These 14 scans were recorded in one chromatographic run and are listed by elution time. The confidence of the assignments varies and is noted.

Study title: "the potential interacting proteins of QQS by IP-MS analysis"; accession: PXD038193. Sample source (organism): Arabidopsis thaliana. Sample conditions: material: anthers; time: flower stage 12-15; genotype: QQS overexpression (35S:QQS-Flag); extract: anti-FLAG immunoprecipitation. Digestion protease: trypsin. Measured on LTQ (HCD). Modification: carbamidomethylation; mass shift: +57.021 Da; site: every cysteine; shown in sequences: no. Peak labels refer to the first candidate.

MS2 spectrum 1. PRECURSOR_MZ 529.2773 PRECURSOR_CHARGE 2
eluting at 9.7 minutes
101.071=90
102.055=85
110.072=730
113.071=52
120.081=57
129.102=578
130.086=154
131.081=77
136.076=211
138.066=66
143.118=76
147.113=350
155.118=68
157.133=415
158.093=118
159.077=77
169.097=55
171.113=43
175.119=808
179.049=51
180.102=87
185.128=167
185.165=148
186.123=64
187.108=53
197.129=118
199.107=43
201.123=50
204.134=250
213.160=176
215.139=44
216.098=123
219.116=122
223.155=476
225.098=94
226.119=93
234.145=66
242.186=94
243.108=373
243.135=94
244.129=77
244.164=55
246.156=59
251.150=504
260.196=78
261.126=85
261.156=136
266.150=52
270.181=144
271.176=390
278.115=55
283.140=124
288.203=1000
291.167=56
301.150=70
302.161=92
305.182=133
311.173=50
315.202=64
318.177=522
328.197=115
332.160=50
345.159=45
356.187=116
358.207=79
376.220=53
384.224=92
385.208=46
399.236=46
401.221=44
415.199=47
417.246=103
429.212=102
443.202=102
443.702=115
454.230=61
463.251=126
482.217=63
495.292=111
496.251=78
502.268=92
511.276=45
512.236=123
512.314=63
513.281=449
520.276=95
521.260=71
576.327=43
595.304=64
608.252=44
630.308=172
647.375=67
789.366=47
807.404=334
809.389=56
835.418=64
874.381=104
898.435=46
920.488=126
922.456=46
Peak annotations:
147.113: y1
204.134: y2
305.182: y3
376.220: y4
463.251: y5
647.375: y7
807.404: y8
920.488: y9
251.150: b2
482.217: b4
595.304: b5
129.102: y1-H2O
130.086: y1-NH3
186.123: y2-H2O
187.108: y2-NH3
358.207: y4-H2O
223.155: a2
520.276: prec-H2O(2+)
345.159: internal LCA
110.072: imm. H
Possible sequences:
  HLCAISATGK (very strong)
Formula: C44H76N14O14S
Calculated mass: 1056.5386 Da
Precursor error: +1.4 ppm
Intensity explained: 30%

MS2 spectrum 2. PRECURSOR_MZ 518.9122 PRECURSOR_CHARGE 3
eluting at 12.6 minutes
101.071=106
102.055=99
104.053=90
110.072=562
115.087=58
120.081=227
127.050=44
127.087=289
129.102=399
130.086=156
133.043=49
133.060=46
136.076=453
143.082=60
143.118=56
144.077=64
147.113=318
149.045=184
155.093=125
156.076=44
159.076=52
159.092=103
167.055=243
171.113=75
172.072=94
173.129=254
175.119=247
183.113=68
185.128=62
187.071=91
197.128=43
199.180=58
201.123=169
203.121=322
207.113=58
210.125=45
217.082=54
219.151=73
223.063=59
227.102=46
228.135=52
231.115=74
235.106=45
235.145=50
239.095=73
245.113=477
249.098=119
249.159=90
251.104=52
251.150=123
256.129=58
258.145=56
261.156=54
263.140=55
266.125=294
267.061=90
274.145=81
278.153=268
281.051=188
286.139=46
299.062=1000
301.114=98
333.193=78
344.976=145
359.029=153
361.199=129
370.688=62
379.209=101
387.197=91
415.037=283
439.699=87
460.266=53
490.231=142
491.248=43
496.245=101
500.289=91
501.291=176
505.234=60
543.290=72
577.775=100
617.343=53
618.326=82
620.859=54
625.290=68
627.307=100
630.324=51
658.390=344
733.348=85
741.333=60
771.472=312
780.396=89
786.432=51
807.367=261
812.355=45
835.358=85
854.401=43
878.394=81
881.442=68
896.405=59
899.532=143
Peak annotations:
147.113: y1
278.153: y2
490.231: y4
741.333: y6
878.394: y7
439.699: y7(2+)
496.245: y8(2+)
577.775: y9(2+)
627.307: y10(2+)
172.072: b2
301.114: b3
129.102: y1-H2O
130.086: y1-NH3
144.077: a2
286.139: internal GEV
102.055: imm. E
104.053: imm. M
110.072: imm. H
136.076: imm. Y
Possible sequences:
  NGEVYIHNHPDMK isolated at M+1 (very strong)
Formula: C67H100N20O21S
Calculated mass: 1552.7093 Da
Intensity explained: 25%

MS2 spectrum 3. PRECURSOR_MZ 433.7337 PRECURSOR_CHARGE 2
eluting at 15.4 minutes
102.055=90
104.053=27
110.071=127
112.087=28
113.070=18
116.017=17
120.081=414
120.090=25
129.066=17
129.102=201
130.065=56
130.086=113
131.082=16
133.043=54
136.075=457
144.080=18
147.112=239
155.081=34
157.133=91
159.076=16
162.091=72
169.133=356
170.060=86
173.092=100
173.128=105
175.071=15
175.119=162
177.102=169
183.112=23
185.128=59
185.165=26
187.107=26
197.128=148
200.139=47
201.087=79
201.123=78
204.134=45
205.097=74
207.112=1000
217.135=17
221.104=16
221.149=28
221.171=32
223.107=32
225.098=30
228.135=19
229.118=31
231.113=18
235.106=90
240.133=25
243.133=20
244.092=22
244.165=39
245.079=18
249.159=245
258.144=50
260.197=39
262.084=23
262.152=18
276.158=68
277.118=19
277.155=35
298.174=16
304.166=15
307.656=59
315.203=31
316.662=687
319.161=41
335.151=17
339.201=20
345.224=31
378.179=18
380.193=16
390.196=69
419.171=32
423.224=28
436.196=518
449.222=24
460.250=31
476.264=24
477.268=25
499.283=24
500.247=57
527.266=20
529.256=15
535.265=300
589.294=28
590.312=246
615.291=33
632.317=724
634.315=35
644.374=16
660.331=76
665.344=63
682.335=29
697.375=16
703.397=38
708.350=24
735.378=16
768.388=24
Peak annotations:
147.112: y1
276.158: y2
390.196: y3
590.312: y5
703.397: y6
277.155: b2
477.268: b4
129.102: y1-H2O
130.086: y1-NH3
258.144: y2-H2O
249.159: a2
102.055: imm. E
136.075: imm. Y
Possible sequences:
  YISLNEK (moderate)

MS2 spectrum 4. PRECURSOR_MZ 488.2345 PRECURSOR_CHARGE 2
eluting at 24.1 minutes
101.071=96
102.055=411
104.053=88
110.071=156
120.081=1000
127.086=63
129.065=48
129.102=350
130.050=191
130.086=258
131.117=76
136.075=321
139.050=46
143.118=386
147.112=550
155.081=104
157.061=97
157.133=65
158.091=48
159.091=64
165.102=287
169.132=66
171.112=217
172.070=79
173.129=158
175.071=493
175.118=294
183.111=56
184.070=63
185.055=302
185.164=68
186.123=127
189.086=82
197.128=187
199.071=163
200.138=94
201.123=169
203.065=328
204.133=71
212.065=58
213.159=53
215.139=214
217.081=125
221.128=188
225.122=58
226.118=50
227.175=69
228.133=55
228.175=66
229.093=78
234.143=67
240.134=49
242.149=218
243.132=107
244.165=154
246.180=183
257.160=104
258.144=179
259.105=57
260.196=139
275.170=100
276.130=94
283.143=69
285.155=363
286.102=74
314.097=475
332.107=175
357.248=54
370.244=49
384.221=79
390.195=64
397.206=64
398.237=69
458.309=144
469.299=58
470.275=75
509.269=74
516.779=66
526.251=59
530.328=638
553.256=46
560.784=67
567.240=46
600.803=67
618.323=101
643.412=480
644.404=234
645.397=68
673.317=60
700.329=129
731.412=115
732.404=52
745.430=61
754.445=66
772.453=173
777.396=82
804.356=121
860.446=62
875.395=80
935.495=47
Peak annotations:
147.112: y1
234.143: y2
397.206: y3
526.251: y4
673.317: y5
804.356: y6
875.395: y7
171.112: b2
129.102: y1-H2O
130.086: y1-NH3
143.118: a2
102.055: imm. E
104.053: imm. M
120.081: imm. F
136.075: imm. Y
Possible sequences:
  VAMFEYSK isolated at M+1 (strong)
Formula: C45H67N9O13S
Calculated mass: 973.4579 Da
Intensity explained: 27%

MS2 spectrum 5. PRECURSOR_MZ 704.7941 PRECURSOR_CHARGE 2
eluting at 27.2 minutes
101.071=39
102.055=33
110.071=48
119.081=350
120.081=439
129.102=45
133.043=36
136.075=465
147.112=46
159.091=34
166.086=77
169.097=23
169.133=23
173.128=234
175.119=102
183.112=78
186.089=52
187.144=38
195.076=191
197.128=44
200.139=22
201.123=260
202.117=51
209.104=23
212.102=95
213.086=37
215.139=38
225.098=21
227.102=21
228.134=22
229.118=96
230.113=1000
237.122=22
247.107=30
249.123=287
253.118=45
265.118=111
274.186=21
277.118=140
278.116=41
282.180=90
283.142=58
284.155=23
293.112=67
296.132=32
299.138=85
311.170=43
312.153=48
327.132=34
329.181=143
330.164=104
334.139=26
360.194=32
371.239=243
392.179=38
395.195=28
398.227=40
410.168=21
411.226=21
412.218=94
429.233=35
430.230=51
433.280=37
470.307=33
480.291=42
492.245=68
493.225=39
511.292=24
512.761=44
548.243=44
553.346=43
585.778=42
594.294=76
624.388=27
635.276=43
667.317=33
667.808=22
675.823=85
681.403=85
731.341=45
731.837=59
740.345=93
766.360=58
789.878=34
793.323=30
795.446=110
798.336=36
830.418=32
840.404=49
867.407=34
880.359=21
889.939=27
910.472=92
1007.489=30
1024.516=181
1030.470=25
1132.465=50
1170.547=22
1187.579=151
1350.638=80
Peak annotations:
166.086: y1
253.118: y2
548.243: y5
635.276: y6
798.336: y7
1132.465: y10
277.118: b2
334.139: b3
249.123: a2
296.132: internal SHA
102.055: imm. E
110.071: imm. H
120.081: imm. F
136.075: imm. Y
Possible sequences:
  FEGNYYSHASSF (strong)
Formula: C65H81N15O21
Calculated mass: 1407.5731 Da
Precursor error: +0.4 ppm
Intensity explained: 22%

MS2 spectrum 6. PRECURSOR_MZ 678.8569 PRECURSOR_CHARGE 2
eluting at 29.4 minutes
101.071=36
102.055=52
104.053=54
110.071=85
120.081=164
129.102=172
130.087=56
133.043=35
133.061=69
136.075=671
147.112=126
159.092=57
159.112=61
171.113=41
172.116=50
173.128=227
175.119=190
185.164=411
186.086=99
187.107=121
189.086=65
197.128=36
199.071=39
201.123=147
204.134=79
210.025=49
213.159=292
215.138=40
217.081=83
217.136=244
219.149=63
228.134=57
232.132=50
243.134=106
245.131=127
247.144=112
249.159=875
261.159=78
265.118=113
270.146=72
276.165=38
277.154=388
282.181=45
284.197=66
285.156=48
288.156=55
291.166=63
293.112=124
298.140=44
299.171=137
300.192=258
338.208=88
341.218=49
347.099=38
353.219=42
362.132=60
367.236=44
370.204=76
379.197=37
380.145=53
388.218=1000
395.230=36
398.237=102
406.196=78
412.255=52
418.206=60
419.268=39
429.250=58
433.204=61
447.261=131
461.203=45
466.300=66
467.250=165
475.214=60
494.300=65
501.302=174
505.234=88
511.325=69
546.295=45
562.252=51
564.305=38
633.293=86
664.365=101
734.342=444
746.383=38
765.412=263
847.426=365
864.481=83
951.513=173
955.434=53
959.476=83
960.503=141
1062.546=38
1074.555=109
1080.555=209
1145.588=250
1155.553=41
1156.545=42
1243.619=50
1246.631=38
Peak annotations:
147.112: y1
204.134: y2
291.166: y3
388.218: y4
501.302: y5
664.365: y6
765.412: y7
864.481: y8
951.513: y9
1080.555: y10
1243.619: y11
277.154: b2
406.196: b3
129.102: y1-H2O
130.087: y1-NH3
187.107: y2-NH3
370.204: y4-H2O
467.250: y9-H2O(2+)
1062.546: y10-H2O
475.214: b4-H2O
249.159: a2
270.146: internal SVT-H2O
288.156: internal SVT
362.132: internal YES-H2O
380.145: internal YES
102.055: imm. E
136.075: imm. Y
Possible sequences:
  IYESVTYLPSGK (very strong)
Formula: C63H97N13O20
Calculated mass: 1355.6973 Da
Precursor error: +1.4 ppm
Intensity explained: 43%

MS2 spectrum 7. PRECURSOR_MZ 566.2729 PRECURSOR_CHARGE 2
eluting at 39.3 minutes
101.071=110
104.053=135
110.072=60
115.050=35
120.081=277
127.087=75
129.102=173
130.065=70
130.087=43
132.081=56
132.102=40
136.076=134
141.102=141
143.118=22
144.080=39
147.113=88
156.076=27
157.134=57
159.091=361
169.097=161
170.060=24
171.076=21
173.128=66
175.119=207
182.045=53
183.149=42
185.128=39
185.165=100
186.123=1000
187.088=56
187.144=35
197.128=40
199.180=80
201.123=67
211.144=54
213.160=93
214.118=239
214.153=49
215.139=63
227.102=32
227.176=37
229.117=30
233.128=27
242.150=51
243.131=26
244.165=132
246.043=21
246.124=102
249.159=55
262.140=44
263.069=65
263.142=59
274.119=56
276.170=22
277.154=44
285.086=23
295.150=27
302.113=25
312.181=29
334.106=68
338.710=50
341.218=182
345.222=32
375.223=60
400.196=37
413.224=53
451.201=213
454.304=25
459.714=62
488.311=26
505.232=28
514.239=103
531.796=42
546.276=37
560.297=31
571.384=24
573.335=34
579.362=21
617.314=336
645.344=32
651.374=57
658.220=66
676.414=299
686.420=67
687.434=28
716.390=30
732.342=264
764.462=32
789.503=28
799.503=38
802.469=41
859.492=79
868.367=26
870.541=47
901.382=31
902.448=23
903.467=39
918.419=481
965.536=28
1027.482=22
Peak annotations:
175.119: y1
312.181: y2
413.224: y3
560.297: y4
617.314: y5
732.342: y6
918.419: y7
459.714: y7(2+)
214.118: b2
400.196: b3
295.150: y2-NH3
451.201: y7-NH3(2+)
186.123: a2
274.119: internal WD-CO
302.113: internal WD
110.072: imm. H
120.081: imm. F
159.091: imm. W
Possible sequences:
  NVWDGFTHR (very strong)
Formula: C51H70N16O14
Calculated mass: 1130.5257 Da
Precursor error: +4.9 ppm
Intensity explained: 44%

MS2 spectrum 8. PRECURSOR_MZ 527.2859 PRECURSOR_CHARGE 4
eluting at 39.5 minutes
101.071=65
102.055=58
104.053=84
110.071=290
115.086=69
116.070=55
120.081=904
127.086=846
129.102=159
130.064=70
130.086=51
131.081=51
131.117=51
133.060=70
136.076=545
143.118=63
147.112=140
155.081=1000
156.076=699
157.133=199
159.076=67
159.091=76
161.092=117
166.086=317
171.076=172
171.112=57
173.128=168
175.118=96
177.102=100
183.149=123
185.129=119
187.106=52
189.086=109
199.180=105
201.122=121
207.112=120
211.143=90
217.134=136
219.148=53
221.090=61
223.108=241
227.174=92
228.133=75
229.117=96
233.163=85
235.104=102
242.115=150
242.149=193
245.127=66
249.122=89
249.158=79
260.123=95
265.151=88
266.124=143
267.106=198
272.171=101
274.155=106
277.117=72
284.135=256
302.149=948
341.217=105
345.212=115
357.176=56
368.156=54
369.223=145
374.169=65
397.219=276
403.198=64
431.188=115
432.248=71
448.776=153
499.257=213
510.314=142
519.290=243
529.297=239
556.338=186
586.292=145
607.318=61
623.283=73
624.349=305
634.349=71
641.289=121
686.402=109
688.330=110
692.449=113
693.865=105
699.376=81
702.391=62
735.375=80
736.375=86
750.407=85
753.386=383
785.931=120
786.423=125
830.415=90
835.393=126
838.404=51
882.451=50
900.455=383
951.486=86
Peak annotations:
175.118: y1
272.171: y2
369.223: y3
692.449: y6
556.338: y10(2+)
693.865: y12(2+)
750.407: y13(2+)
785.931: y14(2+)
189.086: b2
260.123: b3
171.076: b2-H2O
242.115: b3-H2O
161.092: a2
110.071: imm. H
136.076: imm. Y
Possible sequences:
  TSALYALCDPHGKPILPPR (strong)
Formula: C95H152N26O26S
Calculated mass: 2105.1092 Da
Precursor error: +2.5 ppm
Intensity explained: 15%

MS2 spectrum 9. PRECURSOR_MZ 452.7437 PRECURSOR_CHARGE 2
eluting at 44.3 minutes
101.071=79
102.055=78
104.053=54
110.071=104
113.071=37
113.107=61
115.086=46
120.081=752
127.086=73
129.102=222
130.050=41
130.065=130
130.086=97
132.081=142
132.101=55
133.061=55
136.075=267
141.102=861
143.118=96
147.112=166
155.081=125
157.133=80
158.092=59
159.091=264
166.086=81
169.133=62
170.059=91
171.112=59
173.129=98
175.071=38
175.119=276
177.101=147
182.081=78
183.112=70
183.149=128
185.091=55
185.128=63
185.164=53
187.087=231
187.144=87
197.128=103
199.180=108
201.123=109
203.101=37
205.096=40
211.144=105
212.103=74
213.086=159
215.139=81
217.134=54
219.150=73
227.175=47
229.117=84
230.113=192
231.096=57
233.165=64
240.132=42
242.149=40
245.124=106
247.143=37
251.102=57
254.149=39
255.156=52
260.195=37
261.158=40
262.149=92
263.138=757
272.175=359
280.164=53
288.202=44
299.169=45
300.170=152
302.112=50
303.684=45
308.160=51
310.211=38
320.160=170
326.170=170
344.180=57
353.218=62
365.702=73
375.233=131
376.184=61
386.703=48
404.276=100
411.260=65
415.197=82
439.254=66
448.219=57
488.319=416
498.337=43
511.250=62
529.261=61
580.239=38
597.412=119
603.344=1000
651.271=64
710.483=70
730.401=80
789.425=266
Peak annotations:
166.086: y1
263.138: y2
320.160: y3
448.219: y5
231.096: b2
344.180: b3
213.086: b2-H2O
326.170: b3-H2O
439.254: b4-H2O
102.055: a1
203.101: a2
120.081: imm. F
Possible sequences:
  ETLIAGGPF (very strong)
Formula: C42H65N9O13
Calculated mass: 903.4702 Da
Precursor error: +2.9 ppm
Intensity explained: 20%

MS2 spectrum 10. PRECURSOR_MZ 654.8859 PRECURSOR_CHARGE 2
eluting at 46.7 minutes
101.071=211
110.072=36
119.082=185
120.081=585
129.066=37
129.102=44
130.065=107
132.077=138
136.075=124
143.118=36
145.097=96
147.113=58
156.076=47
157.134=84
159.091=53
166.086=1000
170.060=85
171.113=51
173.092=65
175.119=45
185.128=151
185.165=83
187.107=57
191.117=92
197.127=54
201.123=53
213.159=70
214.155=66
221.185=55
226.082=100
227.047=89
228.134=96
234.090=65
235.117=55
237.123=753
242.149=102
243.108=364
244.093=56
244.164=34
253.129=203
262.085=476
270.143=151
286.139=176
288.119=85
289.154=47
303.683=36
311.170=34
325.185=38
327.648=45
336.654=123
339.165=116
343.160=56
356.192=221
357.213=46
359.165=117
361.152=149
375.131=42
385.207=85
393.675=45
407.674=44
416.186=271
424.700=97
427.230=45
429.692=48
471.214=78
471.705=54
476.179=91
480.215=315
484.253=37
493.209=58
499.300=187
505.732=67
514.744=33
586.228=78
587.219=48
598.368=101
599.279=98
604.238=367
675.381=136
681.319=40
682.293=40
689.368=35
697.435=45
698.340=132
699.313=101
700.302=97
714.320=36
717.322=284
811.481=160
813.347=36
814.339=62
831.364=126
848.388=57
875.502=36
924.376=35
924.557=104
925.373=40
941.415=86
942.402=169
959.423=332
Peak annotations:
175.119: y1
499.300: y5
598.368: y6
697.435: y7
811.481: y8
924.557: y9
171.113: b2
286.139: b3
385.207: b4
143.118: a2
357.213: a4
Possible sequences:
  GIDVINVVPGGIR (strong)
Formula: C58H101N17O17
Calculated mass: 1307.7561 Da
Precursor error: +0.8 ppm
Intensity explained: 9%

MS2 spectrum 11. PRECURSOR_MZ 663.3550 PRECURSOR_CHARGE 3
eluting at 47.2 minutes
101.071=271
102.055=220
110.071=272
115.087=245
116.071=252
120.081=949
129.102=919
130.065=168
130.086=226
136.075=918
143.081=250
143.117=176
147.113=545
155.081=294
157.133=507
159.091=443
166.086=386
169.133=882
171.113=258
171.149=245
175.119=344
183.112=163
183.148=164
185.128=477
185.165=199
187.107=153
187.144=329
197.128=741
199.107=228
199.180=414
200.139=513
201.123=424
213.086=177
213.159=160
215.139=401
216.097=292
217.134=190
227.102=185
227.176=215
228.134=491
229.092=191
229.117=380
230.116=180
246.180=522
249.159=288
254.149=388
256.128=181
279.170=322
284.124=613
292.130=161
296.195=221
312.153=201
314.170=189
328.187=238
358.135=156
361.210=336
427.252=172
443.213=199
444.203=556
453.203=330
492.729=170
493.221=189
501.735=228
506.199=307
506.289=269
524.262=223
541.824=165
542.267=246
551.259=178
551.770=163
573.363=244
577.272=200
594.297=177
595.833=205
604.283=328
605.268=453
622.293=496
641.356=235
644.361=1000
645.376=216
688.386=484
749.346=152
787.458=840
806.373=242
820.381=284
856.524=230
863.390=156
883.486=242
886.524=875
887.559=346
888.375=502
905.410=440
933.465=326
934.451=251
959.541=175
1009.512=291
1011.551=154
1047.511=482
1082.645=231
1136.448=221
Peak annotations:
147.113: y1
246.180: y2
361.210: y3
573.363: y5
688.386: y6
787.458: y7
886.524: y8
1082.645: y10
541.824: y10(2+)
622.293: b6
905.410: b9
453.203: b9(2+)
501.735: b10(2+)
129.102: y1-H2O
130.086: y1-NH3
506.199: b5-NH3
604.283: b6-H2O
605.268: b6-NH3
888.375: b9-NH3
444.203: b9-H2O(2+)
492.729: b10-H2O(2+)
493.221: b10-NH3(2+)
542.267: b11-H2O(2+)
101.071: a1
230.116: a2
594.297: a6
284.124: internal PAD
296.195: internal PVV
312.153: internal DPV
314.170: internal VVD
328.187: internal VDL
427.252: internal VVDL
443.213: internal DLVD
102.055: imm. E
110.071: imm. H
Possible sequences:
  QEAGHVPADPVVVDLVDVK isolated at M+1 (very strong)
Formula: C88H143N23O29
Calculated mass: 1986.0422 Da
Intensity explained: 38%

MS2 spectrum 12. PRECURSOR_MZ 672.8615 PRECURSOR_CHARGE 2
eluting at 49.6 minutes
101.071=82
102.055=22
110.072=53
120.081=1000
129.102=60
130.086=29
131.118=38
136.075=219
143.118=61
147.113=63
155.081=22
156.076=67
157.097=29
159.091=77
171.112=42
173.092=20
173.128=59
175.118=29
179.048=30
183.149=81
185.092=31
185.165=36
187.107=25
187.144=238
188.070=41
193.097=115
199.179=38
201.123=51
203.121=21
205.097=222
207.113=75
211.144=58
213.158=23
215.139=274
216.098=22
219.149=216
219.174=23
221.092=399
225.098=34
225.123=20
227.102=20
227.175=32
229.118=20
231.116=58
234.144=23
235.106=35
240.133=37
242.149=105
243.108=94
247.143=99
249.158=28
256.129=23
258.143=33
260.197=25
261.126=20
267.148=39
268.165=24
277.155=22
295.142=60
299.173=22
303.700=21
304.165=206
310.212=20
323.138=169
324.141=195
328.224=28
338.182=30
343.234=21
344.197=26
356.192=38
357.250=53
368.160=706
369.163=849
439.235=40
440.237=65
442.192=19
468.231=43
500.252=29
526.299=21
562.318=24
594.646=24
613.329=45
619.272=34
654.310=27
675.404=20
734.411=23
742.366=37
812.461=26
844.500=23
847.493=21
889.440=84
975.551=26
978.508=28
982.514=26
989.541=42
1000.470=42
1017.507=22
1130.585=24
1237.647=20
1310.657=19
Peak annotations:
156.076: y1
243.108: y2
356.192: y3
526.299: y5
613.329: y6
742.366: y7
889.440: y8
1017.507: y9
1130.585: y10
215.139: b2
328.224: b3
989.541: b9
225.098: y2-H2O
338.182: y3-H2O
1000.470: y9-NH3
500.252: y9-H2O(2+)
310.212: b3-H2O
187.144: a2
240.133: internal SGL-H2O
258.143: internal SGL
101.071: imm. Q
102.055: imm. E
110.072: imm. H
120.081: imm. F
Possible sequences:
  TLLQFESGLISH (very strong)
Formula: C61H97N15O19
Calculated mass: 1343.7085 Da
Precursor error: -0.1 ppm
Intensity explained: 30%

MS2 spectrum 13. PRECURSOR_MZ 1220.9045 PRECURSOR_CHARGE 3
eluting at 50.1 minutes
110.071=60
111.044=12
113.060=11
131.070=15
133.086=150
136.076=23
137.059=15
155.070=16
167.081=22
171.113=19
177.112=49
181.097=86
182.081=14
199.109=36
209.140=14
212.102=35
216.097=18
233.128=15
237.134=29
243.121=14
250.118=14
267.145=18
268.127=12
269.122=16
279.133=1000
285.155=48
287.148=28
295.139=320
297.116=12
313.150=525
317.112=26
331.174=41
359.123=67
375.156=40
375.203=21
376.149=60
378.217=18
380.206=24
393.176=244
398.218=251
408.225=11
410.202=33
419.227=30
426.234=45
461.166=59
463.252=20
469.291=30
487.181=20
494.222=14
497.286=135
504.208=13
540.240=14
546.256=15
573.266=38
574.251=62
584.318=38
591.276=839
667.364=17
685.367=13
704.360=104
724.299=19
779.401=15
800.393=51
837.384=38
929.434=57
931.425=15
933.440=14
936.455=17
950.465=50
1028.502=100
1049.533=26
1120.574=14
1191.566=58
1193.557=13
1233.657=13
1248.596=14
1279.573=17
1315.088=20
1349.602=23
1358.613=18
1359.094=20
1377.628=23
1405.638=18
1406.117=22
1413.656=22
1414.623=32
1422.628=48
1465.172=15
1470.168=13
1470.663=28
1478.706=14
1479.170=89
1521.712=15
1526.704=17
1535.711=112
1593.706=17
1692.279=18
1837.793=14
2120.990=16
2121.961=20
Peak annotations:
182.081: y1
279.133: y2
393.176: y3
494.222: y4
591.276: y5
704.360: y6
398.218: b3
497.286: b4
584.318: b5
685.367: b6
800.393: b7
929.434: b8
1028.502: b9
1191.566: b10
1248.596: b11
1377.628: b12
1593.706: b14
1279.573: b23(2+)
1315.088: b24(2+)
1358.613: b25(2+)
1422.628: b26(2+)
1479.170: b27(2+)
1535.711: b28(2+)
376.149: y3-NH3
573.266: y5-H2O
574.251: y5-NH3
380.206: b3-H2O
1349.602: b25-H2O(2+)
1470.168: b27-H2O(2+)
1470.663: b27-NH3(2+)
1526.704: b28-H2O(2+)
469.291: a4
171.113: internal PT-CO
181.097: internal PT-H2O
199.109: internal PT
209.140: internal HV-CO
212.102: internal NP
216.097: internal SQ
237.134: internal HV
295.139: internal PTN-H2O
313.150: internal PTN
410.202: internal PTNP
426.234: internal LPTN
110.071: imm. H
136.076: imm. Y
Possible sequences:
  FIHVSTDEVYGETDEDALVGNHEASQLLPTNPY (very strong)
Formula: C161H238N40O58
Calculated mass: 3659.6904 Da
Precursor error: +0.4 ppm
Intensity explained: 78%

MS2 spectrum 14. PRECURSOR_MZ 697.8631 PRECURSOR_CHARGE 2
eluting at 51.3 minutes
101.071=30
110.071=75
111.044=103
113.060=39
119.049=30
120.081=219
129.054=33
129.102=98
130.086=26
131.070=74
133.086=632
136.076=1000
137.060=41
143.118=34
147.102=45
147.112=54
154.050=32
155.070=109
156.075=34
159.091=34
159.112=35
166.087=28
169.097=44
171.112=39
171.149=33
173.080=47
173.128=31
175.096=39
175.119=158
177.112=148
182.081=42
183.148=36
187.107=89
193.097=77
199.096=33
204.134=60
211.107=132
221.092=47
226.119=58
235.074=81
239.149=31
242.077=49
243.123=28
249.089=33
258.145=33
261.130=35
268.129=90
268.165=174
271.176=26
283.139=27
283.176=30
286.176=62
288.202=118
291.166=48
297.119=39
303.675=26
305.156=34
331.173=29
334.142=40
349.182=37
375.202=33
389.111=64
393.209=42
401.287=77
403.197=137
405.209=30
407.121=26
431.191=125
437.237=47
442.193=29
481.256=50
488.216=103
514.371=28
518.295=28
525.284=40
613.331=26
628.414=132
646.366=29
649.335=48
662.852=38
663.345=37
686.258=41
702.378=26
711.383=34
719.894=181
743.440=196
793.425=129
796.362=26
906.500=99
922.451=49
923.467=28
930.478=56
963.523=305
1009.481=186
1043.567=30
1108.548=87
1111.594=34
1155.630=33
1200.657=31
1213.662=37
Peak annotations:
175.119: y1
649.335: y5
922.451: y7
1009.481: y8
1108.548: y9
187.107: b2
286.176: b3
169.097: b2-H2O
268.165: b3-H2O
159.112: a2
Possible sequences:
  VSVVSCLTEIMR isolated at M+1 (strong)
Formula: C58H104N16O19S2
Calculated mass: 1392.7105 Da
Intensity explained: 12%